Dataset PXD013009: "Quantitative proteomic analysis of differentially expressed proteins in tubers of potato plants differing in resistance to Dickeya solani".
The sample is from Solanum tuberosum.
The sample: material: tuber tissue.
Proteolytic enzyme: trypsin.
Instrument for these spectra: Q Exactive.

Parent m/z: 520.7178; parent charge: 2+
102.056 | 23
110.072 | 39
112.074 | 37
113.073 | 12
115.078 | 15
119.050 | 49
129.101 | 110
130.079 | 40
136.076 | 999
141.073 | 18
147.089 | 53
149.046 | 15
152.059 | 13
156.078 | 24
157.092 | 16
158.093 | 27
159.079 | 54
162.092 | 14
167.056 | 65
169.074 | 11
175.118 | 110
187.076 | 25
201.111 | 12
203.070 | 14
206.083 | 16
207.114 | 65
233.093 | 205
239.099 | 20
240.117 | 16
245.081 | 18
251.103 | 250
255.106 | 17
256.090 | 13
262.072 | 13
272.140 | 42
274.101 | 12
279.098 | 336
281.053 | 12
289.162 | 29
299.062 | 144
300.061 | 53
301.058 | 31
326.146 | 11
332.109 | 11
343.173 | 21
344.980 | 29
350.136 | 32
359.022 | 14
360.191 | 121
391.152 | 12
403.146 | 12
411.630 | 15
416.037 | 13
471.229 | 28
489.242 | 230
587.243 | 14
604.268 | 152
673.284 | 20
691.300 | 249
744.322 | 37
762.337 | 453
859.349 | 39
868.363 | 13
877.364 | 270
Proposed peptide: YDASDEANR (prob. 99%)
PTMs: none; Theoretical neutral mass: 1039.4207 Da; Mass error: +0.4 ppm; Backbone bonds with an ion: 7 of 8; Observed mass: 1039.421 Da
What each peak is:
y1: 175.118
y2: 289.162
y4: 489.242
y5: 604.268
y6: 691.300
y7: 762.337
y8: 877.364
b2: 279.098
b3: 350.136
y1-17: 158.093
y3-17: 343.173
y4-18: 471.229
y5-17: 587.243
y6-18: 673.284
y7-18: 744.322
y8-18: 859.349
a2: 251.103
int DAS: 274.101
int SDE: 332.109
int ASDE: 403.146
E immonium: 102.056
Y immonium: 136.076